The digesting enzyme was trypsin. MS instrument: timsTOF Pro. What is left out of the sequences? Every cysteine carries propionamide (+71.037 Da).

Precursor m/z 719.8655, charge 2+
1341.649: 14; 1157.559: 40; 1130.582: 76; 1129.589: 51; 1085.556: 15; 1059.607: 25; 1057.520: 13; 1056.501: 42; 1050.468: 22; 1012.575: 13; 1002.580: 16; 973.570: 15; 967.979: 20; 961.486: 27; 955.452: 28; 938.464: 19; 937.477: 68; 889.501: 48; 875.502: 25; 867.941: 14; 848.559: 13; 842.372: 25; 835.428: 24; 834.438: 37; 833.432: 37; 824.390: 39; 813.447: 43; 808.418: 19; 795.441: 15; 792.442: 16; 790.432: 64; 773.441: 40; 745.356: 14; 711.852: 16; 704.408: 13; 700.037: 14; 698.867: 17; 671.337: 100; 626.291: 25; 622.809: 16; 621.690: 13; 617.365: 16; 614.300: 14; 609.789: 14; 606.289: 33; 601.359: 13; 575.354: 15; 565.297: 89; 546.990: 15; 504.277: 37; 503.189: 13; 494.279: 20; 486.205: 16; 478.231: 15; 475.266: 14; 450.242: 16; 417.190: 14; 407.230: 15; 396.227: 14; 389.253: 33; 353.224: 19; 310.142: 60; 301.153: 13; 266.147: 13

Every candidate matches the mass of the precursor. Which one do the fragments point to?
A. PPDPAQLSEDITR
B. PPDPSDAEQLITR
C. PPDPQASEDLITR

PPDPAQLSEDITR, choice A. How many b and y ions does each candidate match? 13 for A, 8 for B and 11 for C.

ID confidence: 99%
Labelled peaks: {"b3": 310.14, "y3": 389.25, "b5": 478.23, "y4": 504.28, "y10^2": 565.30, "b6": 606.29, "y11-NH3^2": 614.30, "y11^2": 622.81, "y12^2": 671.34, "y7": 833.43, "y7 isotope": 834.44, "y8": 961.49, "b10": 1050.47, "y10": 1129.59, "y12": 1341.65}